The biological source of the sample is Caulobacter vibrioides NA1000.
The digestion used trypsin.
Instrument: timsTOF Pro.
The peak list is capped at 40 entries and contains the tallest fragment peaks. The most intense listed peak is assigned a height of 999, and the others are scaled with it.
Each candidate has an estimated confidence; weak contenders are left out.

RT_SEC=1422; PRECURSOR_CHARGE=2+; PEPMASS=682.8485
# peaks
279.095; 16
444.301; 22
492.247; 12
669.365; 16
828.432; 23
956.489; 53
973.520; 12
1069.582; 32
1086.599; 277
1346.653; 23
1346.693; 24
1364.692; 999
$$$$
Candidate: YDIGAGTNEIRR (confidence 0.90)
PTMs: none
Theoretical neutral mass: 1363.6844 Da
Observed mass: 1363.682 Da
Termini: one end was not made by the enzyme
Residues the ladder does not order: Y1-D2, G4-E9, I10-R12
What each peak is: 1364.69 [parent], 1086.60 [y(10)], 956.49 [y(9)-NH3], 1069.58 [y(10)-NH3], 828.43 [y(7)-NH3], 444.30 [y(3)], 279.10 [b(2)], 973.52 [y(9)]